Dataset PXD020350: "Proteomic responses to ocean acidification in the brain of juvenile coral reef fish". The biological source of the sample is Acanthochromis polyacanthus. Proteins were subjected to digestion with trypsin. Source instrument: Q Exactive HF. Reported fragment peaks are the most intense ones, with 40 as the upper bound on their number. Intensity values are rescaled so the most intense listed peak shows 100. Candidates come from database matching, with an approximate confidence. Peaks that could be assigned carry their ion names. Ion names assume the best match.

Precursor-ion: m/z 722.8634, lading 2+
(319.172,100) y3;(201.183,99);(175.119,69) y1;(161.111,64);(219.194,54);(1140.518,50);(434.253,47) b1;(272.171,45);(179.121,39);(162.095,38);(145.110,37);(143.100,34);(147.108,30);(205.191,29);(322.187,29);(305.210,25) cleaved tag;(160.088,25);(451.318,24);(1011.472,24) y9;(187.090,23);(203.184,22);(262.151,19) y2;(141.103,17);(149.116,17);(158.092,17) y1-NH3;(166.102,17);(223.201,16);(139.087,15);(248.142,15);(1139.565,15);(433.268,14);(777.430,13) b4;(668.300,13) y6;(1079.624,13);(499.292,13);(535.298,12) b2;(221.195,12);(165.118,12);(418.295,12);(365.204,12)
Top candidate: (itraq8)-ETIEFSDGSR, high
Molecular formula: C54[13C]7H97N16[15N]O23 | Calculated monoisotopic mass: 1443.7148 Da | Intensity explained: 29% | Cleavages seen: 6 of 9 | Source protein: Microtubule-associated protein 1Aa (A0A3Q1ES06) | Location: 1545-1554 | Species: Acanthochromis polyacanthus | Stretches of unproven order: I3-E4, F5-D7